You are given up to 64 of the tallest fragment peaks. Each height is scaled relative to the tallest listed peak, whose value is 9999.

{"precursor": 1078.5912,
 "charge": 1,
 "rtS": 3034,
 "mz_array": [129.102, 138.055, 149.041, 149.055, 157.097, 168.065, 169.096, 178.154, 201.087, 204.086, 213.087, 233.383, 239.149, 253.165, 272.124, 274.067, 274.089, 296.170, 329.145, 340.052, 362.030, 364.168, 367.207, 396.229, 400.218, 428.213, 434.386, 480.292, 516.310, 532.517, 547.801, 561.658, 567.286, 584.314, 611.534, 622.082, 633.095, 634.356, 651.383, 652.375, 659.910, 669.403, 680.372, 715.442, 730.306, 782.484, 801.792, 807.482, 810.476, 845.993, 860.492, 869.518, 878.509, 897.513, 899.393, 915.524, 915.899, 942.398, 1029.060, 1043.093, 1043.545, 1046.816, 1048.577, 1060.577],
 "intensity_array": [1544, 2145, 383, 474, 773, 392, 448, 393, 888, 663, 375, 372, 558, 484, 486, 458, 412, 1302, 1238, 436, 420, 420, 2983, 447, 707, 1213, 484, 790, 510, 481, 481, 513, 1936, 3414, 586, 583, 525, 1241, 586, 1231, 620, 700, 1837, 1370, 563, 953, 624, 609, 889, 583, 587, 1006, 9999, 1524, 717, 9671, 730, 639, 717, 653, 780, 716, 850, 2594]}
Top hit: AEAGVRLLSY (prob. 0.99)
PTMs: none
Molecular formula: C48H79N13O15
Calculated mass: 1077.5819 Da
Mass error: +1.9 ppm
Matched intensity: 42%
Backbone bonds with an ion: 7 of 9
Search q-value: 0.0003
From protein: D-3-phosphoglycerate dehydrogenase (PHGDH, O43175)
Protein's organism: Homo sapiens
Residues the ladder does not order: A1-E2
Annotation: 651.383 y5+ | 878.509 y8+ | 201.087 b2+ | 272.124 b3+ | 329.145 b4+ | 428.213 b5+ | 584.314 b6+ | 810.476 b8+ | 897.513 b9+ | 634.356 y5-NH3+ | 860.492 y8-H2O+ | 567.286 b6-NH3+ | 680.372 b7-NH3+ | 400.218 a5+ | 782.484 a8+ | 869.518 a9+ | 1060.577 precursor-H2O+

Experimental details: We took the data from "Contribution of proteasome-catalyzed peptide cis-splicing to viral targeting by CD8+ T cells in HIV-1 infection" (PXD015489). In terms of species, the sample is from Homo sapiens. Sample conditions: strain: C8166; material: T cell line cells; treatment: uninfected; extract: HLA class I-bound peptides (W6/32 immunoprecipitation). Protease treatment was omitted before the peptides were measured. The mass spectrometer was Orbitrap Fusion Lumos.